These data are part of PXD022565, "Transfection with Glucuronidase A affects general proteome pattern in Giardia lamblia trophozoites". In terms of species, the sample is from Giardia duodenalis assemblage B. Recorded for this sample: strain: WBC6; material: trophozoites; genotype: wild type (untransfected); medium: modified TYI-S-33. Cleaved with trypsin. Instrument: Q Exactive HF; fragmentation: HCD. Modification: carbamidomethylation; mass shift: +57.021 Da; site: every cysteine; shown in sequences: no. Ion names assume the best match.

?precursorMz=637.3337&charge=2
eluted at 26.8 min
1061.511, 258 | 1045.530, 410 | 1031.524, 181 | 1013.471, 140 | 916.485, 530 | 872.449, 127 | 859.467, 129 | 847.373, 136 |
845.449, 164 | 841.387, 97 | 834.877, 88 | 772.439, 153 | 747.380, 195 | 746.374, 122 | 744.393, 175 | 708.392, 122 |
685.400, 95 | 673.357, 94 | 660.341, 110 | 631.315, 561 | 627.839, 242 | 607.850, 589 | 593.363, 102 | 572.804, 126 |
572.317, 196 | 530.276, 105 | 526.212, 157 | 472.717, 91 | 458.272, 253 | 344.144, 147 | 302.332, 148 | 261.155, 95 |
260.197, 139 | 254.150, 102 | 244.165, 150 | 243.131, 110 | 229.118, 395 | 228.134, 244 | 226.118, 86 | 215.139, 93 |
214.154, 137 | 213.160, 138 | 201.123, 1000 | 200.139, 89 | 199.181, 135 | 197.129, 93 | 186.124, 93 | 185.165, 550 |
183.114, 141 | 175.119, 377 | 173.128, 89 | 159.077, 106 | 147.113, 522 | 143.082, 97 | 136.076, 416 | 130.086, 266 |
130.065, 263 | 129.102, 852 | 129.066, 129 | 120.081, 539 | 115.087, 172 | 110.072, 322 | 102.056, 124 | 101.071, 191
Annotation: 147.113 y1, 260.197 y2, 593.363 y5, 708.392 y6, 845.449 y7, 916.485 y8, 1045.530 y9, 572.804 y10++, 129.066 b2, 228.134 b3, 1013.471 b10, 129.102 y1-H2O, 130.086 y1-NH3, 101.071 a2, 200.139 a3, 102.056 Imm-E, 110.072 Imm-H, 136.076 Imm-Y
Proposed peptide: GAVEAHDLGYLK picked at isotope +1 (probable)
Formula: C57H89N15O18
Explained intensity: 34%
Bond coverage: 8 of 11